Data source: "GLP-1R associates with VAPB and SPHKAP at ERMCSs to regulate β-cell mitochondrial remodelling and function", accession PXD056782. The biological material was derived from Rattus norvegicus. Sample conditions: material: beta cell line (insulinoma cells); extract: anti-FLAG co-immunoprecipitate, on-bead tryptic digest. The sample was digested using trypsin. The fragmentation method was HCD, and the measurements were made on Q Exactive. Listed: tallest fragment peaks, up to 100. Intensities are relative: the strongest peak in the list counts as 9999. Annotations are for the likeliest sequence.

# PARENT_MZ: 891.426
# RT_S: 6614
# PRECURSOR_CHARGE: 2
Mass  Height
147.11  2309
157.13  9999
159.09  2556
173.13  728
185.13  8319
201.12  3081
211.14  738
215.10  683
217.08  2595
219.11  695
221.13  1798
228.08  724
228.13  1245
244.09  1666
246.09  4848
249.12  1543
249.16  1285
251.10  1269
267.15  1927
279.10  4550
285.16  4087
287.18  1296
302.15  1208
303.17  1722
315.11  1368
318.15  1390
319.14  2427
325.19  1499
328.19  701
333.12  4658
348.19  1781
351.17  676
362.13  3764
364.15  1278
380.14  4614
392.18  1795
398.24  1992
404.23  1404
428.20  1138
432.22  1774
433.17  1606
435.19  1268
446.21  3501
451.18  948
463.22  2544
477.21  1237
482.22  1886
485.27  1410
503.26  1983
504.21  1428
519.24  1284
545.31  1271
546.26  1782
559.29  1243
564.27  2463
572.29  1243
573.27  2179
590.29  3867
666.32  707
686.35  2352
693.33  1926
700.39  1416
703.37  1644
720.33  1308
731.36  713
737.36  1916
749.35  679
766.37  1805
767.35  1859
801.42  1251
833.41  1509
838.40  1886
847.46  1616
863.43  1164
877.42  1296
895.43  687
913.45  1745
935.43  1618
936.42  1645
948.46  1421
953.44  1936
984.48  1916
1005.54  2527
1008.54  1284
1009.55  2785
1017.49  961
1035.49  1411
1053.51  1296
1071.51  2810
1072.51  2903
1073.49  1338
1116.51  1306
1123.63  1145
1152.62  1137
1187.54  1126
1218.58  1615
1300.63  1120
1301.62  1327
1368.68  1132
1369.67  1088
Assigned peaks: 147.11 = y1 +K, 482.22 = y4 +LSC(+31.99), 766.37 = y7 +GNI, 913.45 = y8 +F, 984.48 = y9 +A, 1071.51 = y10 +S, 1218.58 = y11 +F, 185.13 = b2 +AL, 348.19 = b3 +Y, 463.22 = b4 +D, 564.27 = b5 +T, 1073.49 = b10, 1187.54 = b11 +N, 1300.63 = b12 +I, 749.35 = y7-17, 895.43 = y8-18, 1053.51 = y10-18, 1301.62 = y12-18, 546.26 = b5-18, 693.33 = b6-18, 157.13 = a2, 285.16 = internal GNI, 319.14 = internal FGN, 362.13 = internal YDT-18, 364.15 = internal DTF, 380.14 = internal YDT, 392.18 = internal LYD, 432.22 = internal FGNI, 451.18 = internal DTFS, 1072.51 = y10 isotope
Sequence: ALYDTFSAFGNILSC(+31.99)K (very likely)
Mods: dioxidation on C15 | Molecular formula: C80H120N18O26S | Calculated monoisotopic mass: 1780.8342 Da | Explained intensity: 39% | Stretches of unproven order: A1-L2, L13-C15